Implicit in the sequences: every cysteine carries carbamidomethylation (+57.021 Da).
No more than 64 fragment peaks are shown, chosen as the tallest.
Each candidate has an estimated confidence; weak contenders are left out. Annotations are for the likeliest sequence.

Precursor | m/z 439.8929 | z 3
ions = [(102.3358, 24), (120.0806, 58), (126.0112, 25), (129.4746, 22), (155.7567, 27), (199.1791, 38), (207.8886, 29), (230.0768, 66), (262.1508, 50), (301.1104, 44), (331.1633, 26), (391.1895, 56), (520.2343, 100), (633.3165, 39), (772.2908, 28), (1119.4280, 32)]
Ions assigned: 230.08 = b2 | 262.15 = y2 | 301.11 = b3 | 391.19 = y3 | 520.23 = y4 | 633.32 = y5
ID: DNALLSAIEESR (99%)
Elemental formula: C54H92N16O22
Calculated monoisotopic mass: 1316.6572 Da
Mass error: -0.3 ppm
Matched intensity: 53%
Cleavages seen: 6 of 11
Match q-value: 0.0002
Protein's organism: Homo sapiens

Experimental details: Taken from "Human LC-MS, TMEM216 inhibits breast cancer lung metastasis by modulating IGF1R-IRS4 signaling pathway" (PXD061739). organism=Homo sapiens. Recorded for this sample: strain: 293FT; material: cells; genotype: Flag-TMEM216 expression; treatment: Flag pull-down, bait TMEM216; extract: anti-Flag affinity eluate, SDS-PAGE gel band. The enzyme used for digestion was trypsin. Acquired on Q Exactive with HCD.